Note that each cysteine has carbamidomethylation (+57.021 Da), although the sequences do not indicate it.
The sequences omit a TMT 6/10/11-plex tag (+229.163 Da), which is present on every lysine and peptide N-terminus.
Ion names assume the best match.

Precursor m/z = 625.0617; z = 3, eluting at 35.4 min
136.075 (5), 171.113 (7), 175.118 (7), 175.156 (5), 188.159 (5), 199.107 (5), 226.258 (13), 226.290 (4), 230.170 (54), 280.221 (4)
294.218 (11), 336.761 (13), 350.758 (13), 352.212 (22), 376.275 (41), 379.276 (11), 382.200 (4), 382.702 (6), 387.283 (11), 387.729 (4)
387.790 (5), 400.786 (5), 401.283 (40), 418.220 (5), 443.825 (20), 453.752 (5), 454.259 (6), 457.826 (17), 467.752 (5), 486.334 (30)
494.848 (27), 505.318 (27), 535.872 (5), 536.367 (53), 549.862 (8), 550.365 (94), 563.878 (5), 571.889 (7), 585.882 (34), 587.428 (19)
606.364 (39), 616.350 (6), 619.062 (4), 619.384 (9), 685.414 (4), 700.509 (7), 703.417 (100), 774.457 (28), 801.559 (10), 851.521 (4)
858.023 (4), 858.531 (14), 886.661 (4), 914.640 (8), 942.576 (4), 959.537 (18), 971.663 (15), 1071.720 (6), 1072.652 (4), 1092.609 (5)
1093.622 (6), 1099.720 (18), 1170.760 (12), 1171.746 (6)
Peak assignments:
376.28	y1
505.32	y2
606.36	y3
703.42	y4
352.21	y4^2+
774.46	y5
387.73	y5^2+
959.54	y7
587.43	b1
294.22	b1^2+
700.51	b2
350.76	b2^2+
801.56	b3
401.28	b3^2+
914.64	b4
457.83	b4^2+
971.66	b5
486.33	b5^2+
1099.72	b6
550.37	b6^2+
1170.76	b7
585.88	b7^2+
685.41	y4-H2O
1071.72	a6
619.06	p-H2O^3+
619.38	p-NH3^3+
171.11	internal IG
199.11	internal PT
230.17	tag ion
Possible identities:
1. KITIGQAPTEK - very high, 99%
PTMs: only the fixed ones
Calculated monoisotopic mass: 1872.1653 Da
Error: -1.1 ppm
Explained intensity: 70%
Cleavages seen: 10 of 10
Source protein: C-1-tetrahydrofolate synthase, cytoplasmic (MTHFD1, P11586)
Position in protein: 543-553
Taxon: Homo sapiens
Precursor neutral mass: 1872.163 Da
Stretches of unproven order: none

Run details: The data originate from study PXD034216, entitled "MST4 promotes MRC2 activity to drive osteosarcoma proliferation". Sample species: Homo sapiens. The digestion used trypsin. Spectra were recorded on Orbitrap Fusion using HCD fragmentation.